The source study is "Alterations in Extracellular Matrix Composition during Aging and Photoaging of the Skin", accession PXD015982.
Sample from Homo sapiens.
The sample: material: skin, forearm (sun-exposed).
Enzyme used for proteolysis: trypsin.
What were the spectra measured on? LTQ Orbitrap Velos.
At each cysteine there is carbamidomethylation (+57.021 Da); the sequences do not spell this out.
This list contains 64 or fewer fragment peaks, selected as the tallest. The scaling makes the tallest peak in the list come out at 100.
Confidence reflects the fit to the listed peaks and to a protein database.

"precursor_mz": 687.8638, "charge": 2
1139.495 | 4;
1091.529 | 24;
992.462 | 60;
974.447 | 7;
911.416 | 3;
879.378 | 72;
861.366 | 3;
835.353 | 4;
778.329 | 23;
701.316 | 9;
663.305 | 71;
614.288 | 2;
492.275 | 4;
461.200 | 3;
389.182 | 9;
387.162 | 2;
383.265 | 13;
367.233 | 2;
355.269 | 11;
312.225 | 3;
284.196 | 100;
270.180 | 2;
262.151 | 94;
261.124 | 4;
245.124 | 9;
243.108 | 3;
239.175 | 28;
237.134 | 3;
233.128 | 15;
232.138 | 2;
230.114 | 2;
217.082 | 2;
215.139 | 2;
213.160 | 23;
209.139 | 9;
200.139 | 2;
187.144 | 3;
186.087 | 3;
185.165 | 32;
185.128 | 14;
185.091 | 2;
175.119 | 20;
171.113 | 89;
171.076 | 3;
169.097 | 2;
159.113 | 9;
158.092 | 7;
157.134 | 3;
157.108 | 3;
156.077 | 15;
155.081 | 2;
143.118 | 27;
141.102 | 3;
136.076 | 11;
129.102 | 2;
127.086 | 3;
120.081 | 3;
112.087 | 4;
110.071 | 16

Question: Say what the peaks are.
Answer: 284.196 (b3+); 262.151 (y2+); 171.113 (b2+); 879.378 (y8+); 663.305 (y6+); 992.462 (y9+); 185.165 (LV-CO internal); 143.118 (a2+); 1091.529 (y10+); 213.160 (LV internal); 778.329 (y7+); 175.119 (y1+); 185.128 (AL internal); 383.265 (b4+); 355.269 (a4+); 245.124 (y2-NH3+); 974.447 (y9-H2O+); 158.092 (y1-NH3+); 112.087 (immonium R-NH3); 187.144 (IT-CO internal); 861.366 (y8-H2O+); 157.134 (AL-CO internal); 461.200 (y4-NH3+); 157.108 (y1-H2O+); 186.087 (GQ internal); 217.082 (TD internal); 215.139 (IT internal); 230.114 (QT internal)

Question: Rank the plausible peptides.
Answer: VALVITDGQTDSR
Estimated probability: 99%

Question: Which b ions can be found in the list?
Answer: b2, b3 and b4.

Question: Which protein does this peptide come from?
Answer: Collagen alpha-1(XXVIII) chain (COL28A1, Q2UY09), residues 898 to 910.